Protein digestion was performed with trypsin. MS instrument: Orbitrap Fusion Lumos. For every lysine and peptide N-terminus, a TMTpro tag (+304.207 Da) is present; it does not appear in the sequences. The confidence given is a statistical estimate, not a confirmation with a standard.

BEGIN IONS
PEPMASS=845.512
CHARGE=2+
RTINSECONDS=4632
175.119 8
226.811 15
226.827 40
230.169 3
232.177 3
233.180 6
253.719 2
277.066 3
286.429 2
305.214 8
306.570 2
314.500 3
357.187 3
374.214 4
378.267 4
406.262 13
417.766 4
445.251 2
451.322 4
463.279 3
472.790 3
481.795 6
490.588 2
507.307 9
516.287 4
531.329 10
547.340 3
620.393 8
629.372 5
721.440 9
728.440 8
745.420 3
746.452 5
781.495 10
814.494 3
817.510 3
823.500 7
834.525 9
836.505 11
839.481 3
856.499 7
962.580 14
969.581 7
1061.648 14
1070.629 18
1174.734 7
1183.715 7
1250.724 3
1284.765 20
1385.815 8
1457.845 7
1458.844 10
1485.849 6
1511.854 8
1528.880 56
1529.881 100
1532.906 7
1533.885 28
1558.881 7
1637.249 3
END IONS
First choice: TTLTLQVIAAAQR
P(correct): 0.99
PTMs: only the fixed ones; Matched intensity: 34%; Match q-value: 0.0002; Neutral mass: 1689.009 Da; Stretches of unproven order: A11-Q12
Peak annotations: y1 175.119; cleaved tag 305.214; y3-NH3 357.187; y3 374.214; a1 378.267; b1 406.262; y4 445.251; b2 507.307; y5 516.287; b3 620.393; y6 629.372; b4 721.440; y7 728.440; b5 834.525; parent-H2O(2+) 836.505; y8 856.499; b6 962.580; y9 969.581; b7 1061.648; y10 1070.629; b8 1174.734; y11 1183.715; y12 1284.765